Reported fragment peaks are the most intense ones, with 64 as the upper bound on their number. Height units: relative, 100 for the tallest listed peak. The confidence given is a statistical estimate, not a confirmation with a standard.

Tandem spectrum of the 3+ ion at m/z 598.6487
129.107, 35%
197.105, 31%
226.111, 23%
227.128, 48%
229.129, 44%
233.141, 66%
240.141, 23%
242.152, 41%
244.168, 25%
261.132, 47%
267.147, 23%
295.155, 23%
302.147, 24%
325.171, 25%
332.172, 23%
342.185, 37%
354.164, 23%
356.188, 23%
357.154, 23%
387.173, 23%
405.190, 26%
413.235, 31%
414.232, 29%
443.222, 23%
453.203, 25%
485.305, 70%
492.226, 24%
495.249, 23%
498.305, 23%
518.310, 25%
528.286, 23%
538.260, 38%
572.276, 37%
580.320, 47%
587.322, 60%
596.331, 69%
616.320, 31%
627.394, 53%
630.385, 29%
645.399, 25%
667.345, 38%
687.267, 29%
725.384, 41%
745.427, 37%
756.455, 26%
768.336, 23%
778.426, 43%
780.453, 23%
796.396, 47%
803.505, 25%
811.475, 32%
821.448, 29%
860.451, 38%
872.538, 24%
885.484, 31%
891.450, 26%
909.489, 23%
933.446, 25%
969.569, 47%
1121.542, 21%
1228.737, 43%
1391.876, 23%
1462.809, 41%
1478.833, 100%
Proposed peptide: M(ox)IAPVLDEIAETYKGK - 90%
Modifications: oxidation on M1
Precursor error: -2.1 ppm
Matched intensity: 9%
Cleavages seen: 5 of 15
Stretches of unproven order: M1-I2, A3-V5, L6-E8, I9-A10, T12-K16
Peaks accounted for:
129.107, 35% n/a
197.105, 31% n/a
226.111, 23% n/a
227.128, 48% n/a
229.129, 44% n/a
233.141, 66% n/a
240.141, 23% n/a
242.152, 41% n/a
244.168, 25% n/a
261.132, 47% b2
267.147, 23% n/a
295.155, 23% n/a
302.147, 24% n/a
325.171, 25% n/a
332.172, 23% n/a
342.185, 37% n/a
354.164, 23% n/a
356.188, 23% n/a
357.154, 23% n/a
387.173, 23% n/a
405.190, 26% n/a
413.235, 31% n/a
414.232, 29% n/a
443.222, 23% n/a
453.203, 25% n/a
485.305, 70% n/a
492.226, 24% n/a
495.249, 23% n/a
498.305, 23% n/a
518.310, 25% n/a
528.286, 23% b5
538.260, 38% n/a
572.276, 37% n/a
580.320, 47% n/a
587.322, 60% n/a
596.331, 69% y5
616.320, 31% n/a
627.394, 53% n/a
630.385, 29% n/a
645.399, 25% n/a
667.345, 38% n/a
687.267, 29% n/a
725.384, 41% y6
745.427, 37% n/a
756.455, 26% n/a
768.336, 23% n/a
778.426, 43% n/a
780.453, 23% n/a
796.396, 47% n/a
803.505, 25% n/a
811.475, 32% n/a
821.448, 29% n/a
860.451, 38% n/a
872.538, 24% n/a
885.484, 31% n/a
891.450, 26% n/a
909.489, 23% y8
933.446, 25% n/a
969.569, 47% n/a
1121.542, 21% n/a
1228.737, 43% n/a
1391.876, 23% n/a
1462.809, 41% n/a
1478.833, 100% n/a

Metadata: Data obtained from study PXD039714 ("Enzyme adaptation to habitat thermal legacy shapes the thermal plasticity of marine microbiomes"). Sediment microbial proteins extracted, stacking SDS-PAGE gel, in-gel trypsin digestion, C18 StageTip desalting, nanoLC C18 (75 µm x 15 cm) on TripleTOF 5600, searched against site metagenomes. Sample details: organism: marine sediment microbial community; material: marine sediment proteome. The protease used was trypsin. The mass spectrometer used for acquisition was TripleTOF 5600.